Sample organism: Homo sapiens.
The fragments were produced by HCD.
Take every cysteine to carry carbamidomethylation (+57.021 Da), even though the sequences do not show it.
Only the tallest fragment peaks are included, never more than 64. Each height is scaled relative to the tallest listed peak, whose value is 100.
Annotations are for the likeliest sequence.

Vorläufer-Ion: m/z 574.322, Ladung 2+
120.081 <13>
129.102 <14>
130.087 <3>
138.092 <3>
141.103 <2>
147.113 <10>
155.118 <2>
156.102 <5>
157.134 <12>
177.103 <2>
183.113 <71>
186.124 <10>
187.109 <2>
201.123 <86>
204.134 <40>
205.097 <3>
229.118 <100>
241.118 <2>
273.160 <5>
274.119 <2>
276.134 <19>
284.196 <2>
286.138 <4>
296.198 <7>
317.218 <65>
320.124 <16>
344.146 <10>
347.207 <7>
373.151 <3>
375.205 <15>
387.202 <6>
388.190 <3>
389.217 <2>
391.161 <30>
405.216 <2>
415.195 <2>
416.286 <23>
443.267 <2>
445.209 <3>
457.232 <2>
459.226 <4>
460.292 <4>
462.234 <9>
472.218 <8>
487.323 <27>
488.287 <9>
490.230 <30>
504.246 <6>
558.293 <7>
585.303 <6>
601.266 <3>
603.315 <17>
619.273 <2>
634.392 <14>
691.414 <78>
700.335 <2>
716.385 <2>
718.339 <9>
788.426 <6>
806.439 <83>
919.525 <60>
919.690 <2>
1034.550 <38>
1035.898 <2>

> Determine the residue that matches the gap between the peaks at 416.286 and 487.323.
For a gap of 71.037, the match is alanine (A), with residue mass 71.037.

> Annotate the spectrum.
{"120.081": "immonium F", "129.102": "y_1-H2O", "130.087": "y_1-NH3", "147.113": "y_1", "177.103": "int. GF-CO", "186.124": "y_2-H2O", "187.109": "y_2-NH3", "201.123": "a_2", "204.134": "y_2", "205.097": "int. GF", "229.118": "b_2", "276.134": "int. GFA", "284.196": "int. AVL", "286.138": "int. IDG", "317.218": "y_3", "320.124": "int. DGF", "344.146": "int. DID", "375.205": "int. GFAV", "391.161": "int. DGFA", "416.286": "y_4", "457.232": "b_4", "487.323": "y_5", "634.392": "y_6", "691.414": "y_7", "788.426": "y_8-H2O", "806.439": "y_8", "919.525": "y_9", "1034.550": "y_10"}

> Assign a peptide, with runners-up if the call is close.
IDIDGFAVLGK
Probability correct: 0.99